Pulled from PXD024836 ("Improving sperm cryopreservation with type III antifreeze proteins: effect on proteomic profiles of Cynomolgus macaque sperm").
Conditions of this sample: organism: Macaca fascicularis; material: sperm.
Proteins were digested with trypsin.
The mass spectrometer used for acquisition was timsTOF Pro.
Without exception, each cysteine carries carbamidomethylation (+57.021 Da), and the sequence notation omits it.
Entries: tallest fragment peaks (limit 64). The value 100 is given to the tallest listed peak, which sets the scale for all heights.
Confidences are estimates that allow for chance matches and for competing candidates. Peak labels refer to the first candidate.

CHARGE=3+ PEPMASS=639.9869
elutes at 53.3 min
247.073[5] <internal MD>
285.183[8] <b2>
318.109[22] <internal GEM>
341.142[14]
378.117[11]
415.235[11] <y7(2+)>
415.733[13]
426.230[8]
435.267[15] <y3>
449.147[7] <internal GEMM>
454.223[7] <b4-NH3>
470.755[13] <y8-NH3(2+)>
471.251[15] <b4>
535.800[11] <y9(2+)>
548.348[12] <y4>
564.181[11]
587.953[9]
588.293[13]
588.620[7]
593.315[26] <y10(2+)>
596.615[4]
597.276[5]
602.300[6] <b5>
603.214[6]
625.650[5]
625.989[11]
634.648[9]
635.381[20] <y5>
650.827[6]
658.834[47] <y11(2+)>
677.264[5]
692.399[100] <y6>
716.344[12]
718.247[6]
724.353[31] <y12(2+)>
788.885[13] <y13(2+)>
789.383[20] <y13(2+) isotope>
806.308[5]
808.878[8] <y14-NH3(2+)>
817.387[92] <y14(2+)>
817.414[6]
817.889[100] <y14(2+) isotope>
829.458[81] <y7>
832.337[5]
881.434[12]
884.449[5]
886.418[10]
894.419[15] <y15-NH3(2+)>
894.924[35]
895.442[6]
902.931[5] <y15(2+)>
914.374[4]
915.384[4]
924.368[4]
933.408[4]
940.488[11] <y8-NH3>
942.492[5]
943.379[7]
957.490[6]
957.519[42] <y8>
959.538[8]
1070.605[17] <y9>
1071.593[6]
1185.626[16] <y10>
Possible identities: {"LK[+43.0058]GEMMDLQHGSLFLR": "85%", "[+43.0058]-LKGEMMDLQHGSLFLR": "5%"}
The doubt is over which residue is modified.
Calculated monoisotopic mass: 1916.9601 Da | Error: -11.0 ppm | Share of listed intensity explained: 73% | Measured neutral mass: 1916.939 Da